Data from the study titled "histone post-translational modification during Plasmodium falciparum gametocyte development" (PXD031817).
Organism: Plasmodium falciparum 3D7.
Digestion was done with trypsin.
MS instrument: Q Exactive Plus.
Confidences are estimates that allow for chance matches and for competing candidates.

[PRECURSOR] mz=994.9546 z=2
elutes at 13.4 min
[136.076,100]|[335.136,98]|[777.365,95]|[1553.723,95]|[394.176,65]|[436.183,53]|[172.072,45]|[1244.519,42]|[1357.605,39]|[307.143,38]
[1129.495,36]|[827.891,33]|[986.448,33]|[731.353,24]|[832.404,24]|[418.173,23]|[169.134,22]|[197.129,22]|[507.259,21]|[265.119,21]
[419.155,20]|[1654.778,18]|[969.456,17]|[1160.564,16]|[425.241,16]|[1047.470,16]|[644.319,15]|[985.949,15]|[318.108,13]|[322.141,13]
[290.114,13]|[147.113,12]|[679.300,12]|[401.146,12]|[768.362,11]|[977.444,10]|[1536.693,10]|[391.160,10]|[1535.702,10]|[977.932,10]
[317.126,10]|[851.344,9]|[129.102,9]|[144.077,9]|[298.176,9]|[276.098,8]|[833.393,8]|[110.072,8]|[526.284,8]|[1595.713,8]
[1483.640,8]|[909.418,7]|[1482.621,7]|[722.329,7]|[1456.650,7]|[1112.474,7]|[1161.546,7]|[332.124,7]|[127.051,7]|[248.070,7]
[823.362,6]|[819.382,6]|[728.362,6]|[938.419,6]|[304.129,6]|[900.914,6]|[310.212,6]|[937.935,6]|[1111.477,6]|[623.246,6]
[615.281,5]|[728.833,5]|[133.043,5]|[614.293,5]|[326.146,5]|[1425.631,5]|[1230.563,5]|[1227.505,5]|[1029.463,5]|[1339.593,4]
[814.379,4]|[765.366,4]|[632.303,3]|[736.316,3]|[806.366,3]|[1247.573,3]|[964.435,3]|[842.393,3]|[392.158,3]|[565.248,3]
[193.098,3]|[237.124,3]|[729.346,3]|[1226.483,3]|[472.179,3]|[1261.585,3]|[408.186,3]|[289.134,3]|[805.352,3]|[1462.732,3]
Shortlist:
#1 NGYTPVLDC[Carbamidomethyl]HTSHISC[Carbamidomethyl]K, very strong
Intensity explained: 87%
From protein: Elongation factor 1-alpha (PF3D7_1357000, Q8I0P6)
Residues: 341-357
Peaks accounted for:
  136.076 Y immonium
  335.136 b(3)
  777.365 y(13)++
  1553.723 y(13)
  394.176 y(3)
  436.183 b(4)
  172.072 b(2)
  1244.519 y(10)
  1357.605 y(11)
  307.143 y(2)
  1129.495 y(9)
  827.891 y(14)++
  986.448 prec-NH3++
  731.353 y(6)
  832.404 y(7)
  418.173 b(4)-H2O
  169.134 PV-CO internal
  197.129 PV internal
  507.259 y(4)
  265.119 YT internal
  419.155 b(4)-NH3
  1654.778 y(14)
  969.456 y(8)
  425.241 PVLD internal
  644.319 y(5)
  985.949 prec-H2O++
  318.108 b(3)-NH3
  322.141 GYT internal
  290.114 y(2)-NH3
  147.113 y(1)
  679.300 y(11)++
  768.362 y(13)-H2O++
  1536.693 y(13)-NH3
  1535.702 y(13)-H2O
  317.126 b(3)-H2O
  129.102 y(1)-H2O
  144.077 a(2)
  298.176 TPV internal
  110.072 H immonium
  1595.713 b(14)
  909.418 y(15)++
  1482.621 b(13)
  722.329 PVLDC[Carbamidomethyl]H internal
  1456.650 y(12)
  1112.474 y(9)-NH3
  248.070 SC[Carbamidomethyl] internal
  819.382 y(14)-NH3++
  728.362 b(7)-NH3
  304.129 GYT-H2O internal
  900.914 y(15)-NH3++
  310.212 PVL internal
  937.935 y(16)++
  1111.477 y(9)-H2O
  615.281 b(6)-NH3
  728.833 y(12)++
  133.043 C(cam) immonium
  614.293 b(6)-H2O
  326.146 HTS internal
  1227.505 y(10)-NH3
  1339.593 y(11)-H2O
  814.379 y(7)-H2O
  632.303 b(6)
  842.393 b(8)-H2O
  565.248 y(9)++
  237.124 YT-CO internal
  1226.483 y(10)-H2O
  408.186 a(4)
  289.134 y(2)-H2O